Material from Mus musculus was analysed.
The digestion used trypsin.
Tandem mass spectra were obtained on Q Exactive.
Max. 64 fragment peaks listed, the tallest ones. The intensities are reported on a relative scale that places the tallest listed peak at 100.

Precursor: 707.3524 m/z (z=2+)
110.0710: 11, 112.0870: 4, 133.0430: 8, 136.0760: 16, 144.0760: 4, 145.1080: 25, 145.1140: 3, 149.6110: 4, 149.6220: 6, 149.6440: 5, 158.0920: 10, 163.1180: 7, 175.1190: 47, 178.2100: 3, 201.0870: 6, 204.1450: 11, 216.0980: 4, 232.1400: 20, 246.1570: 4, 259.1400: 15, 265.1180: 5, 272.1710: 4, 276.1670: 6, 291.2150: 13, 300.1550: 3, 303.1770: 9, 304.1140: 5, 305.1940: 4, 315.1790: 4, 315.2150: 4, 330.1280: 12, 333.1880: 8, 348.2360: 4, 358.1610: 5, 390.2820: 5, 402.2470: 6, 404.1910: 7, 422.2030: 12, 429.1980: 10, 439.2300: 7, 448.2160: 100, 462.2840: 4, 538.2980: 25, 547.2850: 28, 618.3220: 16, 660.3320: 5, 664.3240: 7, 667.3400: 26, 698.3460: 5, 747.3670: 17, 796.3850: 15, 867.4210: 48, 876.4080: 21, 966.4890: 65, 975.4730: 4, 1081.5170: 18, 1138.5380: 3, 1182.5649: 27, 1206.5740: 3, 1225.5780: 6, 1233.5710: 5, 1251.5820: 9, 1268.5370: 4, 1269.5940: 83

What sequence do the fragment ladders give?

The precursor sits at m/z 707.3524 with charge 2+, so the neutral mass is 1412.690 Da.

The y-ion series, read from the C-terminus, with a start of 19.018 (water plus a proton):
y1 175.1190: +156.1012 = R
y2 276.1670: +101.0480 = T
y3 439.2300: +163.0630 = Y
y4 538.2980: +99.0680 = V
y5 667.3400: +129.0420 = E
y6 796.3850: +129.0450 = E
y7 867.4210: +71.0360 = A
y8 966.4890: +99.0680 = V
y9 1081.5170: +115.0280 = D
y10 1182.5649: +101.0479 = T
Spacing between the final y ion and MH+: 231.13 = S with the terminal +144.10

b-ion ladder, read starting at the N-terminus, from a single proton (1.007):
b1 232.1400: +231.1327 = S with the terminal +144.10
b2 333.1880: +101.0480 = T
b3 448.2160: +115.0280 = D
b4 547.2850: +99.0690 = V
b5 618.3220: +71.0370 = A
b6 747.3670: +129.0450 = E
b7 876.4080: +129.0410 = E
b8 975.4730: +99.0650 = V
b9 1138.5380: +163.0650 = Y
Going from the last b ion to the whole peptide (MH+ minus water): 257.15 = a mass that would fit R + T

The sequence assigned to this spectrum is (itraq4)-STDVAEEVYTR, and its computed mass is 1412.691 Da.

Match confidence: very high, 99%
Matched peaks:
112.0870  Imm-R-NH3
136.0760  Imm-Y
145.1080  cleaved tag
158.0920  y1-NH3
175.1190  y1
201.0870  AE internal
204.1450  a1
232.1400  b1
259.1400  y2-NH3
265.1180  YT internal
276.1670  y2
300.1550  VAE internal
305.1940  a2
315.1790  b2-H2O
330.1280  AEE internal
333.1880  b2
358.1610  EEV internal
422.2030  y3-NH3
429.1980  VAEE internal
439.2300  y3
448.2160  b3
538.2980  y4
547.2850  b4
618.3220  b5
667.3400  y5
698.3460  prec-H2O++
747.3670  b6
796.3850  y6
867.4210  y7
876.4080  b7
966.4890  y8
975.4730  b8
1081.5170  y9
1138.5380  b9
1182.5649  y10